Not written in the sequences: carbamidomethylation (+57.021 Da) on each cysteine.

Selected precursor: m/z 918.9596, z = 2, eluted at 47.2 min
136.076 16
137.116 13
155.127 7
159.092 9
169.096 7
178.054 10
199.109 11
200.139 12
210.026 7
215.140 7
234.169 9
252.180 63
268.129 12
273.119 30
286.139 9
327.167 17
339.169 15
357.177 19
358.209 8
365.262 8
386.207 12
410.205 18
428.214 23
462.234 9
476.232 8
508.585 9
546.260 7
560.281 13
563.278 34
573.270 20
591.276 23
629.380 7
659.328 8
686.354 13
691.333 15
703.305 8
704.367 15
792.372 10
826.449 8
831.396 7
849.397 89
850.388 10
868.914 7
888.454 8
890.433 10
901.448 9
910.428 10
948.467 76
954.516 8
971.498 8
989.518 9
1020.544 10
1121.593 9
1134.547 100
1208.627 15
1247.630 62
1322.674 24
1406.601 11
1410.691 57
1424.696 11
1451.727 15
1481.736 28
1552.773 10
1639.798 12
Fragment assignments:
- y1 +K(+8), 155.127
- y2 +P, 252.180
- y3 +I, 365.262
- y5 +YT, 629.380
- y8 +YDL, 1020.544
- y9 +T, 1121.593
- y10 +S, 1208.627
- y11 +N, 1322.674
- y12 +E, 1451.727
- b3 +ASN, 273.119
- b4 +L, 386.207
- y1-18, 137.116
- y2-18, 234.169
- y14-17^2+, 831.396
- a4, 358.209
- precursor-17^2+, 910.428
- NLE-18 internal, 339.169
- NLE internal, 357.177
- immonium Y, 136.076
Proposed peptides:
- ASNLENSTYDLYTIPK(+8) (99%)
Molecular formula: C75[13C]6H125N17[15N]2O29; Bonds covered: 10 of 15; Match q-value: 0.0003; Protein: Coatomer subunit alpha (COPA, P53621); Protein's organism: Homo sapiens; Observed mass: 1835.905 Da; Residues the ladder does not order: A1-N3, Y9-L11, Y12-T13

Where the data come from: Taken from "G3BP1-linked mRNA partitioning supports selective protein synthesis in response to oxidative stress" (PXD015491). The sample under study is from Homo sapiens. The study asks how the stress granule nucleator G3BP1 partitions mRNAs and proteins under arsenite-induced oxidative stress in prostate cancer PC-3 cells. For proteomics, APEX proximity labelling compared heavy SILAC cells expressing APEX-G3BP1 with light SILAC cells expressing empty APEX vector, with or without arsenite. Biotinylated proteins were pulled down with streptavidin and the light and heavy samples were mixed per run. Recorded for this sample: strain: PC-3; material: cells; extract: streptavidin pull-down of APEX-biotinylated proteins; silac mix: light empty-vector APEX control and heavy APEX-G3BP1. The protease used was trypsin. The peptide ions were fragmented by HCD; the mass spectrometer was Orbitrap Fusion Lumos.